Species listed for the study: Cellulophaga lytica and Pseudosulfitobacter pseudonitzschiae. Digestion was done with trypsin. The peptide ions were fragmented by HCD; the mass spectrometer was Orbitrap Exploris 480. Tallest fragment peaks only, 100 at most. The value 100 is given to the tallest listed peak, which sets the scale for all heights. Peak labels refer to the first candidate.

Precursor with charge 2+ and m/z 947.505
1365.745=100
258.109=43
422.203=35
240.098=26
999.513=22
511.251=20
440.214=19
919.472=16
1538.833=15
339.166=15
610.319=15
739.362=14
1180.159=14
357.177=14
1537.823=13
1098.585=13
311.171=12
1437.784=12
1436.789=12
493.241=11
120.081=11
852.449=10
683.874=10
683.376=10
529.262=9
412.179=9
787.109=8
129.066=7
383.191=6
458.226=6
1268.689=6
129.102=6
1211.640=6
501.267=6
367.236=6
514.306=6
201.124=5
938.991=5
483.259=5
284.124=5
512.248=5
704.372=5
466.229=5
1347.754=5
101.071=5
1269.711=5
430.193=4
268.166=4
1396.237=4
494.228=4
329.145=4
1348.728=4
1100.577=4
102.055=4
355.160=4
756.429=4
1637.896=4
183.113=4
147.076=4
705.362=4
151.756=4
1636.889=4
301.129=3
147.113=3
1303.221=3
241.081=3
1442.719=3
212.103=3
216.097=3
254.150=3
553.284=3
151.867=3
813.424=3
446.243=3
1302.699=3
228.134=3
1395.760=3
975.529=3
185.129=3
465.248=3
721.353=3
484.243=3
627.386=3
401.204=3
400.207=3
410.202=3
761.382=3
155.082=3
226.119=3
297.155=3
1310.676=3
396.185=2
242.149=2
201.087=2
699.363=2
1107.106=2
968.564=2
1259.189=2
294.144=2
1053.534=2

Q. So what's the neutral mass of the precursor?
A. 1892.995 Da, which is the difference m/z − 1.00728 multiplied by 2.

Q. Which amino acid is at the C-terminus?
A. Lysine (K).

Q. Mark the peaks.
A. {"immonium Q": 101.071, "a1": 102.055, "immonium F": 120.081, "y1-H2O": 129.102, "y1": 147.113, "internal PG": 155.082, "internal VT-H2O": 183.113, "internal VT": 201.124, "internal GGT": 216.097, "internal APG": 226.119, "internal QV": 228.134, "b2-H2O": 240.098, "b2-NH3": 241.081, "b2": 258.109, "internal PGL": 268.166, "b3-H2O": 339.166, "b3": 357.177, "internal PGLV": 367.236, "b4-H2O": 440.214, "b4": 458.226, "a5": 501.267, "b5-H2O": 511.251, "internal PGLVF": 514.306, "b5": 529.262, "y6": 610.319, "internal PGLVFI": 627.386, "y13^2": 683.376, "y13^2 13C": 683.874, "y7-H2O": 721.353, "y7": 739.362, "y8": 852.449, "prec-NH3^2": 938.991, "y9": 999.513, "y10": 1098.585, "y12": 1268.689, "y13-NH3": 1348.728, "y13": 1365.745, "y14": 1436.789, "y14 13C": 1437.784, "y15": 1537.823, "y15 13C": 1538.833, "y16": 1636.889, "y16 13C": 1637.896}

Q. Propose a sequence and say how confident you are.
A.
- EQVTAPGLVFIEGGTFTK, 99%